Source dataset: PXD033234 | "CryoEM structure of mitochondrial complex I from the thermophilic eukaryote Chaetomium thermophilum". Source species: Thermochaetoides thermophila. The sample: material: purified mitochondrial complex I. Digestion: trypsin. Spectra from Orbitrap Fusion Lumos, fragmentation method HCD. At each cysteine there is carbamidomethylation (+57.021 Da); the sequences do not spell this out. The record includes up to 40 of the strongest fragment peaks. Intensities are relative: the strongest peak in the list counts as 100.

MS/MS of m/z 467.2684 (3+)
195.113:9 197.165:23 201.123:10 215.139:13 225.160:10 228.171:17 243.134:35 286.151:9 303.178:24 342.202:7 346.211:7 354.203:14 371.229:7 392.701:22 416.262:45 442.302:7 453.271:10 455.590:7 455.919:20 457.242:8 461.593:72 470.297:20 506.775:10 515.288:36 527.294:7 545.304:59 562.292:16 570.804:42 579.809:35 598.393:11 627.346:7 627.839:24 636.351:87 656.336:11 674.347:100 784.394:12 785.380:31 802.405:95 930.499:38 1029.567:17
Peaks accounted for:
y2 +QR 303.178
y3 +L 416.262
y4 +E 545.304
y5 +E 674.347
y6 +Q 802.405
y7 +K 930.499
y8 +V 1029.567
y8++ 515.288
y9++ +E 579.809
y10++ +L 636.351
b3 +KLE 371.229
b4 +V 470.297
b5 +K 598.393
y2-NH3 286.151
y4-H2O 527.294
y5-H2O 656.336
y6-H2O 784.394
y6-NH3 785.380
y6-H2O++ 392.701
y7-NH3++ 457.242
y8-NH3++ 506.775
y9-H2O++ 570.804
y10-H2O++ 627.346
y10-NH3++ 627.839
b2-NH3 225.160
b3-NH3 354.203
b4-NH3 453.271
a4 442.302
parent-NH3+++ 461.593
LE-CO internal 215.139
VK internal 228.171
LE internal 243.134
LEV internal 342.202
Match: KLEVKQEELQR (99%)
Modifications: none
Elemental formula: C60H106N18O20
Calculated mass: 1398.7831 Da
Cleavages seen: 9 of 10
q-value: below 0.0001
From protein: Glucosidase 2 subunit beta (CTHT_0046400, G0S9M2)
Position in protein: 203-213
Protein's organism: Chaetomium thermophilum
Stretches of unproven order: Q10-R11